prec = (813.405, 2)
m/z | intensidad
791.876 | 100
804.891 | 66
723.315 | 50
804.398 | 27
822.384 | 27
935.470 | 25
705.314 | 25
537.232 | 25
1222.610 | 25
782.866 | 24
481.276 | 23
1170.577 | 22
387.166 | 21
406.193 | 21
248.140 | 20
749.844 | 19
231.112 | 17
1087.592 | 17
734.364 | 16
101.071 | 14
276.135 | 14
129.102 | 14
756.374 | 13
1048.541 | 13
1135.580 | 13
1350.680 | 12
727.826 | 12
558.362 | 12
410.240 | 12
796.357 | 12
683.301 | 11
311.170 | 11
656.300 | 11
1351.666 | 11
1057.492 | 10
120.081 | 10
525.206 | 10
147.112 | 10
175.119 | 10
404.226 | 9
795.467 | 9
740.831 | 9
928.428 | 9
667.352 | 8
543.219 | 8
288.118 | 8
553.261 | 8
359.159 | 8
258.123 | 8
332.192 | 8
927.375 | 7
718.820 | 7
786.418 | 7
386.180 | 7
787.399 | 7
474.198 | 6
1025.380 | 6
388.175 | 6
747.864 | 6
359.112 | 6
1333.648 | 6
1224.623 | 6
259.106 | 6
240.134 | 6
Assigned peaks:
y1+ +K: 147.112
y4+ +GSD: 406.193
y5+ +M: 537.232
y6+ +W: 723.315
y7+ +V: 822.384
y8+ +L: 935.470
y9+ +L: 1048.541
y10+ +S: 1135.580
y11+ +S: 1222.610
y12+ +Q: 1350.680
b2+ +QF: 276.135
y1-H2O+: 129.102
y4-H2O+: 388.175
y6-H2O+: 705.314
y12-NH3+: 1333.648
b2-H2O+: 258.123
b2-NH3+: 259.106
b3-H2O+: 386.180
b3-NH3+: 387.166
b4-NH3+: 474.198
b7-H2O+: 786.418
b7-NH3+: 787.399
a1+: 101.071
a2+: 248.140
p-H2O++: 804.398
p-NH3++: 804.891
imm(F): 120.081
Candidate peptides: {"QFQSSLLVWMGSDK": "99%"}
Modifications: none
Calculated mass: 1624.7919 Da
Explained intensity: 49%
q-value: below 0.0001
From protein: 4Fe-4S ferredoxin iron-sulfur binding domain-containing protein (Celly_1857, F0RCI3)
Residues: 485-498
Order not fixed by the main ion series: Q1-F2, G11-D13

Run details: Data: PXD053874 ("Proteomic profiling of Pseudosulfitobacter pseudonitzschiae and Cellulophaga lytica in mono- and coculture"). The study covers Cellulophaga lytica and Pseudosulfitobacter pseudonitzschiae. The proteins had been digested by trypsin. Fragmentation: HCD; instrument: Orbitrap Exploris 480.